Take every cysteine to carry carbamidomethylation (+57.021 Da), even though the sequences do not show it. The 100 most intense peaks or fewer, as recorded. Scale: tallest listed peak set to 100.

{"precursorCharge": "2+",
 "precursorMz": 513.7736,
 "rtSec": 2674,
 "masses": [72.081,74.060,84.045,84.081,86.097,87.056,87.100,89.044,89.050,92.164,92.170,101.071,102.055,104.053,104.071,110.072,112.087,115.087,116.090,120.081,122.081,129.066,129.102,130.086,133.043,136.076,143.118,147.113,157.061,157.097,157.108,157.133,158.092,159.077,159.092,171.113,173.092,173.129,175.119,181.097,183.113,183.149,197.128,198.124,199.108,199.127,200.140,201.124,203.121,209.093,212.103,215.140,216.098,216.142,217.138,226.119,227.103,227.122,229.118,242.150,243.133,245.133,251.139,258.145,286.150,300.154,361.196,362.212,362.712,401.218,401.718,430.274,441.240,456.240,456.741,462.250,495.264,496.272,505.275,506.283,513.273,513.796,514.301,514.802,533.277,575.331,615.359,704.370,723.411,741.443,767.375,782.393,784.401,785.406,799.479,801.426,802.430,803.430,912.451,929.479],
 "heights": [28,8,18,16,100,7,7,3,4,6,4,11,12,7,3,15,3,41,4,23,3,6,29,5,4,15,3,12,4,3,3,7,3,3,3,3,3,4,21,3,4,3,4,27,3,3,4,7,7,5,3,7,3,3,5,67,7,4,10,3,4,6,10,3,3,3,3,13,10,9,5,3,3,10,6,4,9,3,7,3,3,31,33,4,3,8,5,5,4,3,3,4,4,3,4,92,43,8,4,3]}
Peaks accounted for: 74.060: Imm-T, 84.045: Imm-E-H2O, 86.097: Imm-L/I, 87.100: Imm-L/I 13C, 101.071: Imm-Q, 102.055: Imm-E, 112.087: Imm-R-NH3, 157.108: y1-H2O, 158.092: y1-NH3, 159.092: Imm-W, 175.119: y1, 197.128: IT-H2O internal, 198.124: a2, 199.108: PE-CO internal, 199.127: a2 13C, 209.093: b2-NH3, 215.140: IT internal, 226.119: b2, 227.103: PE internal, 227.122: b2 13C, 243.133: EI internal, 361.196: y2, 401.218: y6++, 401.718: y6++ 13C, 456.240: y7-H2O++, 456.741: y7-H2O++ 13C, 462.250: y3, 575.331: y4, 704.370: y5, 784.401: y6-NH3, 785.406: y6-NH3 13C, 801.426: y6, 802.430: y6 13C, 803.430: y6 13C2, 912.451: y7-NH3, 929.479: y7
Suggested sequence: PQPEITWR [99%]
Mods: none | Theoretical neutral mass: 1025.5294 Da | Precursor error: +3.1 ppm | Intensity explained: 52% | Bonds covered: 7 of 7 | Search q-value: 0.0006 | Neutral mass: 1025.533 Da | Residues the ladder does not order: none

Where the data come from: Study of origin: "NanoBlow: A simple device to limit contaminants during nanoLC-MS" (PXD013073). Taxonomy: Mus musculus. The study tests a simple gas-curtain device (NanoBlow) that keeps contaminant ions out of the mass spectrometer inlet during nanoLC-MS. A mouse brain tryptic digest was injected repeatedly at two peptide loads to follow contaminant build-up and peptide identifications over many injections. Conditions of this sample: material: brain tryptic digest; dose: 100 ng peptide injected. Proteolysis was carried out with trypsin. Instrument = Q Exactive; fragmentation = HCD.